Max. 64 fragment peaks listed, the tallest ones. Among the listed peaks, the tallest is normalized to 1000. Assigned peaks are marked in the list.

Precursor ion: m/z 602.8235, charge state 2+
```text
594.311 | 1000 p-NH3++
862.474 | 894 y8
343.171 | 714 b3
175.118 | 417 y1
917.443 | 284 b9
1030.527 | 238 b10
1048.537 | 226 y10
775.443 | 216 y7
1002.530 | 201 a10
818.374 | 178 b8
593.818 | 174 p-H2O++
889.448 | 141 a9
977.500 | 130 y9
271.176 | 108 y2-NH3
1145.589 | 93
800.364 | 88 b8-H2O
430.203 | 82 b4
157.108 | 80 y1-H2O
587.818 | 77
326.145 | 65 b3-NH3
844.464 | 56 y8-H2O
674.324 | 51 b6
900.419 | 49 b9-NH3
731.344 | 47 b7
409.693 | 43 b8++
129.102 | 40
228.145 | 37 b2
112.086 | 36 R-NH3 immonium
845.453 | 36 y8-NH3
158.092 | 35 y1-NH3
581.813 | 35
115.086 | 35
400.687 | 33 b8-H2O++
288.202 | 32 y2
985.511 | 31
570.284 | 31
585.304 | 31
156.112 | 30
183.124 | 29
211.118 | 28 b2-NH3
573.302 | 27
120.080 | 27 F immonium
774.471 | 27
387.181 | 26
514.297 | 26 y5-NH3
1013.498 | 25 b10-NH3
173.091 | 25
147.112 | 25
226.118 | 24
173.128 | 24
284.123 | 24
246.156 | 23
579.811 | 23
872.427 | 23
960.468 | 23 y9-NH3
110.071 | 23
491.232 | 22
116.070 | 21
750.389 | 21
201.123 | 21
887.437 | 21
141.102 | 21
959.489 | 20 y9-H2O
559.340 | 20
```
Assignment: RADSPFGSVIR
Confidence: near certain
Mods: none
Elemental formula: C52H85N17O16
Theoretical neutral mass: 1203.6360 Da
Precursor mass error: -3.0 ppm
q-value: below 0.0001
Organism: Flavobacterium johnsoniae
Measured neutral mass: 1203.632 Da
Order not shown by the fragments: P5-F6

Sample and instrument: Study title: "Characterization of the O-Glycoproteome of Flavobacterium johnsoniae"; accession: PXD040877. Source organism: Flavobacterium johnsoniae UW101. The sample: strain: UW101; extract: SDS-PAGE gel bands, trypsin digest. Proteolysis was carried out with trypsin. Acquired on Orbitrap Fusion Lumos.